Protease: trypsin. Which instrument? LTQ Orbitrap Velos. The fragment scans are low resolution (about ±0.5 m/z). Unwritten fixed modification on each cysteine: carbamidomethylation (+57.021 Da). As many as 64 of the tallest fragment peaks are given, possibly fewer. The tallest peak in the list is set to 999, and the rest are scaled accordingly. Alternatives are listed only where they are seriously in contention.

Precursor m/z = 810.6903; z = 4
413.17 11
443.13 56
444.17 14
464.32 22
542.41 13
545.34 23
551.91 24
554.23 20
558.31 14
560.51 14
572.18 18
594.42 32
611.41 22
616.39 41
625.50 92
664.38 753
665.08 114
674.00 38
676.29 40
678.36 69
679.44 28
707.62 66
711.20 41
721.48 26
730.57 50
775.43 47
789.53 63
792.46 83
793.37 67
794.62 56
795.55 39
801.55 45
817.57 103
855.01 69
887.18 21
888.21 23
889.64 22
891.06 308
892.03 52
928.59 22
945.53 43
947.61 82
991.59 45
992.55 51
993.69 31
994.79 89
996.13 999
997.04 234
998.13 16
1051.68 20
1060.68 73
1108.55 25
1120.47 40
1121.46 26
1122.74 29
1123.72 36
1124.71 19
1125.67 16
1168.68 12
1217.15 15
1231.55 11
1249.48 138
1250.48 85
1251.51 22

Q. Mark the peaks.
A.
y6	676.29
y7	775.43
y10	1108.55
y15++	817.57
y16++	891.06
y17++	947.61
y18++	996.13
y18+++	664.38
y19++	1060.68
b4	464.32
b6	678.36
b9	991.59
b10	1120.47
b11	1249.48
b11++	625.50
b6 isotope	679.44
b10 isotope	1121.46
b11 isotope	1250.48

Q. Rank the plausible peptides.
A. K(+8)LDVTIEPSEEPLFPADELYGIVGANLK(+8)R(+10) [near certain, 99%]

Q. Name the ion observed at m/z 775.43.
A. m/z 775.43 represents y7, namely the last 7 residues (VGANLKR), charge 1+.